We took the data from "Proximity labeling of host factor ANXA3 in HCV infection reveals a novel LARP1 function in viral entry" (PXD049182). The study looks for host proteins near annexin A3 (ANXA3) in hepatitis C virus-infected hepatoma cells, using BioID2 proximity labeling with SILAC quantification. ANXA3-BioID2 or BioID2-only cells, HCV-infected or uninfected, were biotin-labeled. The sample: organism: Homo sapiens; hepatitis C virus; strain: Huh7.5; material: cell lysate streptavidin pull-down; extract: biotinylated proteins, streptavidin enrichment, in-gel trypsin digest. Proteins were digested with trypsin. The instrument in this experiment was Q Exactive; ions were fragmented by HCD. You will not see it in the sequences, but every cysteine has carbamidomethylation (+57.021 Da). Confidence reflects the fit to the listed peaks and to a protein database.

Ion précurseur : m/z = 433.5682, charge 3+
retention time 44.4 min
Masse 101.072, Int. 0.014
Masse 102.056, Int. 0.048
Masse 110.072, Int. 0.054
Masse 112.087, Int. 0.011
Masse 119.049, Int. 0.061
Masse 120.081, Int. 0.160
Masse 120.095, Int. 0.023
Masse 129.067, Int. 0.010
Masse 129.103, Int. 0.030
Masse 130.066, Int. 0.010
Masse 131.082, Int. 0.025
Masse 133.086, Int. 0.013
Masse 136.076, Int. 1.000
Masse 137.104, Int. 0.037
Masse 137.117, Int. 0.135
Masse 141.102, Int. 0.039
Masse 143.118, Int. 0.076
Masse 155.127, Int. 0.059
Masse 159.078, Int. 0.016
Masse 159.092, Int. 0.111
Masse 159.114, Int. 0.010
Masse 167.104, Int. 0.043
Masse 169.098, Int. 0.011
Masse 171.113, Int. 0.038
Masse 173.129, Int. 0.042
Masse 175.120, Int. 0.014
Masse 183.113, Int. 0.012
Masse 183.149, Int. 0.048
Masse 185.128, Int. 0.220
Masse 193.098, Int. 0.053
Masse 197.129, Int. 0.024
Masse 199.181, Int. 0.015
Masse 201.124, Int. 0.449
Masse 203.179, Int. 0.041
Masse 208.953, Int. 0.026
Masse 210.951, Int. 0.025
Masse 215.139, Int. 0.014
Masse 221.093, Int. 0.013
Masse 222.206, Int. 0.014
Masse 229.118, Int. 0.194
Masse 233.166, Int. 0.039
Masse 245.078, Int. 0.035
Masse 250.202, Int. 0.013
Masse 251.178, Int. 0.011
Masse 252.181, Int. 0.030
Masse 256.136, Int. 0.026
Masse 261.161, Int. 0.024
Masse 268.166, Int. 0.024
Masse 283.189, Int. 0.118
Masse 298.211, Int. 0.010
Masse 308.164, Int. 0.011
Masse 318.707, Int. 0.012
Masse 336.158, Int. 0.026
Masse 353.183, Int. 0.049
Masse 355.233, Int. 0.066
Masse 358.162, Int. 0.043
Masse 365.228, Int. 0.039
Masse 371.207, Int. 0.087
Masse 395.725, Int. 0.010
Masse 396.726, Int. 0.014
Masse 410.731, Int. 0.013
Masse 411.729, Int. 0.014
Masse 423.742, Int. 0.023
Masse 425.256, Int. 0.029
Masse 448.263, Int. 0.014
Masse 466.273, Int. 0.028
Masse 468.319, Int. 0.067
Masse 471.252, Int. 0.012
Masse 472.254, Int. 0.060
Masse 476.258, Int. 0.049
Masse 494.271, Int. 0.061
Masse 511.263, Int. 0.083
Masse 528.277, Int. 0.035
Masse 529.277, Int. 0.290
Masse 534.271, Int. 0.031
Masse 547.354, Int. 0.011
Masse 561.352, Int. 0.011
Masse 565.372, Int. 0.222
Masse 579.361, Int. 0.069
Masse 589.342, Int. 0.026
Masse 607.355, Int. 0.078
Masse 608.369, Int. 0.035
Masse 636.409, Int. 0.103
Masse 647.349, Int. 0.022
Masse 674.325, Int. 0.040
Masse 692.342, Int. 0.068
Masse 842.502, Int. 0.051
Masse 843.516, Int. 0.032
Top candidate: K[+8.0142]LDELYGTWR[+10.0083], secure
Modifications: a heavy SILAC label on K1 and a heavy SILAC label on R10
Formula: C47[13C]12H89N9[15N]6O17
Calculated monoisotopic mass: 1297.6786 Da
Mass error: +3.2 ppm
Intensity explained: 59%
Cleavages seen: 8 of 9
Protein: Large ribosomal subunit protein uL4 (RPL4, P36578)
Precursor neutral mass: 1297.683 Da
Annotation:
Imm-E	102.056
int GT-CO	131.082
Imm-Y	136.076
int GT	159.078
Imm-W	159.092
y_1	185.128
int YG-CO	193.098
int LD-CO	201.124
int YG	221.093
a_2	222.206
int LD	229.118
int DE	245.078
b_2	250.202
y_4-H2O^2	256.136
int LDE	358.162
b_3	365.228
y_2	371.207
a_4	466.273
y_3	472.254
b_4-H2O	476.258
b_4	494.271
y_4-H2O	511.263
y_4	529.277
a_5	579.361
b_5-H2O	589.342
b_5	607.355
y_5-H2O	674.325
y_5	692.342